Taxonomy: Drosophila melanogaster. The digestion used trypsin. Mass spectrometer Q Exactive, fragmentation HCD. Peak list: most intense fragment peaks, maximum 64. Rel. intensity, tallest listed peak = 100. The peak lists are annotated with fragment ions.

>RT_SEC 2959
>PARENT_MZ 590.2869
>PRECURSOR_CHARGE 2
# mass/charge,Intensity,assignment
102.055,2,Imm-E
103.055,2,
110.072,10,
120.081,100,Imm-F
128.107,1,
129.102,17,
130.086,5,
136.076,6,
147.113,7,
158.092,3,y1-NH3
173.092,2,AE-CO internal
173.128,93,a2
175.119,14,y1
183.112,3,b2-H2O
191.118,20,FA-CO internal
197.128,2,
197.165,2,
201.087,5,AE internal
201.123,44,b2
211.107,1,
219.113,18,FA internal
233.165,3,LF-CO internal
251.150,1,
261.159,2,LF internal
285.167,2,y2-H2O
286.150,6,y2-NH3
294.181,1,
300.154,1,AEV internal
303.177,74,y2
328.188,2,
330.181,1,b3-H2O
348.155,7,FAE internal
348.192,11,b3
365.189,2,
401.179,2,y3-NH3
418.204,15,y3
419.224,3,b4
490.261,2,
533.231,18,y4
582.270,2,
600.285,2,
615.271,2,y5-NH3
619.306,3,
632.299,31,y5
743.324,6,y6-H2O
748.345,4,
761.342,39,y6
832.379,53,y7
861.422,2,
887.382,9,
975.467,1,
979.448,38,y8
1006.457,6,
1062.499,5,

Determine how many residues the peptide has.
Residues: 10.

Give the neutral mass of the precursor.
(m/z − 1.00728) × 2 = 1178.559 Da.

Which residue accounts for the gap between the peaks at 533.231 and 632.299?
Measured gap 99.068 versus residue mass 99.068: a match to valine (V).

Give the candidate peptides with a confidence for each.
  SLFAEVDDQR | confident, 99%

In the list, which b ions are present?
b2, b3 and b4.

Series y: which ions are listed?
y1, y2, y3, y4, y5, y6, y7 and y8.